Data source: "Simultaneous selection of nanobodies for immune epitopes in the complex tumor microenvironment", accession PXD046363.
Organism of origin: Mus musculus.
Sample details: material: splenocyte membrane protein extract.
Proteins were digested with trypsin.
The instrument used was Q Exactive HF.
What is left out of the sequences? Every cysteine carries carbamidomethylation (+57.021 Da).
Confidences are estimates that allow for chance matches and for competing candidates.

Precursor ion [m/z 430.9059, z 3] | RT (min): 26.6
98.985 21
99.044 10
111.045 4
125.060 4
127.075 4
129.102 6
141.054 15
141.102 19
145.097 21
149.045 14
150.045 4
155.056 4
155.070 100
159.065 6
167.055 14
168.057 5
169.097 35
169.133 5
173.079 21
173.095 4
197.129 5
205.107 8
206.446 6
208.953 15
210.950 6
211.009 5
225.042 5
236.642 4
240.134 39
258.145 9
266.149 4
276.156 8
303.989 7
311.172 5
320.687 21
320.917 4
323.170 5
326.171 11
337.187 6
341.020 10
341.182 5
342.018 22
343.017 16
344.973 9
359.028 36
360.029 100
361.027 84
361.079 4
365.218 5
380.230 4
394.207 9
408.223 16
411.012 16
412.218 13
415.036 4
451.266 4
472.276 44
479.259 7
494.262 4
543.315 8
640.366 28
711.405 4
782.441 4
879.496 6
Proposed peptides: {"TAPAAPAAPAPVEK": "almost certain, 99%"}
Monoisotopic mass: 1289.6980 Da
Mass error: -1.6 ppm
Intensity explained: 31%
Bonds covered: 9 of 13
Organism: Mus musculus
Measured neutral mass: 1289.696 Da
Cleavage: one end was not made by the enzyme
Residues whose order the peaks leave open: T1-A2, P3-A4, P11-V12, E13-K14
Matched peaks: 129.102 y1-H2O, 145.097 a2, 173.095 b2, 236.642 y4^2, 240.134 internal APA, 258.145 y2-H2O, 266.149 internal PAP, 276.156 y2, 311.172 internal APAA, 320.687 y6^2, 323.170 b4-H2O, 326.171 internal PVE, 337.187 internal PAAP, 341.182 b4, 365.218 internal PAPV, 394.207 b5-H2O, 408.223 internal PAAPA, 412.218 b5, 472.276 y4, 479.259 internal PAAPAA, 494.262 internal PAPVE, 543.315 y5, 640.366 y6, 711.405 y7, 782.441 y8, 879.496 y9